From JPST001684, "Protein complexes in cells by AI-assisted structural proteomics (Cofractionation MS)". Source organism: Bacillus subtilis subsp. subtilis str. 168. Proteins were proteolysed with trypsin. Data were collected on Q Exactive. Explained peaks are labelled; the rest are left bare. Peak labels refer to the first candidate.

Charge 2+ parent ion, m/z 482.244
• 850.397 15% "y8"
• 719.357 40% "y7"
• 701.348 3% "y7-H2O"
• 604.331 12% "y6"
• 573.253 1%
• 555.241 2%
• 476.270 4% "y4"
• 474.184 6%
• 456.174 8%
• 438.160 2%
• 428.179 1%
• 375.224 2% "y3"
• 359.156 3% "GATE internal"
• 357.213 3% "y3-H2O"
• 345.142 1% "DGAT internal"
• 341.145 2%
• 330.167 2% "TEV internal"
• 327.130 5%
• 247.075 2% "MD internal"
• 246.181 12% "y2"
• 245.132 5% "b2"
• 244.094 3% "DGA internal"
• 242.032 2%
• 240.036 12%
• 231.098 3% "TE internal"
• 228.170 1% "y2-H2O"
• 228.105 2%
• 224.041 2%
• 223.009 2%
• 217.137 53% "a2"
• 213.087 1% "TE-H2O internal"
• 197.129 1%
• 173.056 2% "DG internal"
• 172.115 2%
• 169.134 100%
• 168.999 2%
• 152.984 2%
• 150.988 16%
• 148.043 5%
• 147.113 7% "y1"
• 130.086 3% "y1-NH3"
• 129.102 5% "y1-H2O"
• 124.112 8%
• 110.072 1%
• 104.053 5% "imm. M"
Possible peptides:
* LMDGATEVK, probability 99%
Mods: none; Share of listed intensity explained: 51%; Backbone bonds with an ion: 7 of 8; Protein's organism: Bacillus subtilis; Observed mass: 962.473 Da; Order taken from the database: G4-A5